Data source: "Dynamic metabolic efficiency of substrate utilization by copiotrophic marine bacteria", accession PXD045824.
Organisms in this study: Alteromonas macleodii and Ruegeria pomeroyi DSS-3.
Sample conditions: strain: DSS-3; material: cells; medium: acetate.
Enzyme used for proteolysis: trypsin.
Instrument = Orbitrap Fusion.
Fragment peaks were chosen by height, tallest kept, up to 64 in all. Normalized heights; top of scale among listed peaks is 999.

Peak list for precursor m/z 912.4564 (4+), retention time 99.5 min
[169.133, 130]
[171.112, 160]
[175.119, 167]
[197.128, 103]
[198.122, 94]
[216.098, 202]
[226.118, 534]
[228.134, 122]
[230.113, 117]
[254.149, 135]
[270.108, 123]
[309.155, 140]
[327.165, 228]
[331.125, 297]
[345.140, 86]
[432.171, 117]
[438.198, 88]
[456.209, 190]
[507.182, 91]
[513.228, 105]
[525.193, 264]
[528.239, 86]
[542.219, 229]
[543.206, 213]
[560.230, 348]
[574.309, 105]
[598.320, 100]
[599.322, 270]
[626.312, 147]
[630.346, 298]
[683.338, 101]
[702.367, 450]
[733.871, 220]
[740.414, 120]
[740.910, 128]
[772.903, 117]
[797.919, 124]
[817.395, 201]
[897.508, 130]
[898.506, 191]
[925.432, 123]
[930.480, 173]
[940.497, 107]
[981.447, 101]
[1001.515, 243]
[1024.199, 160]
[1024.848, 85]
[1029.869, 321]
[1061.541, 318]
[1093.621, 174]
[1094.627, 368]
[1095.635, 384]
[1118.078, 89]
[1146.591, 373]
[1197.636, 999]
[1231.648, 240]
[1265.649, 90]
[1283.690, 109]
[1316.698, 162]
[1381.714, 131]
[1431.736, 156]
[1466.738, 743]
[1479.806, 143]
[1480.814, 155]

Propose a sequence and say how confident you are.
  TNDTGAPQTEGLGLGLGGENGLKPGDPVALDQHYVR, probability 99%

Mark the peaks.
169.13: int PV-CO
171.11: int GL
175.12: y1
197.13: int PV
198.12: int PQ-CO
216.10: b2
226.12: int PQ
228.13: int GLG
230.11: int QT
270.11: int PGD
309.16: int PQT-H2O
327.17: int PQT
331.13: b3
345.14: int DTGA
432.17: b4
456.21: int PQTE
513.23: int PQTEG
542.22: b6-H2O
543.21: b6-NH3
560.23: b6
574.31: y4
599.32: y10++
626.31: int PQTEGL
702.37: y5
733.87: y13++
797.92: y14++
817.40: y6
930.48: y7
1001.52: y8
1029.87: y30+++
1061.54: y20++
1118.08: y21++
1146.59: y22++
1197.64: y10
1231.65: y24++
1316.70: y26++
1431.74: y28++
1466.74: y13

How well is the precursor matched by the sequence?
Theoretical m/z 912.4579; mass error -1.6 ppm.

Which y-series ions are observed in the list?
y1, y4, y5, y6, y7, y8, y10, y13, y14, y20, y21, y22, y24, y26, y28 and y30.

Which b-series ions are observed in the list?
b2, b3, b4 and b6.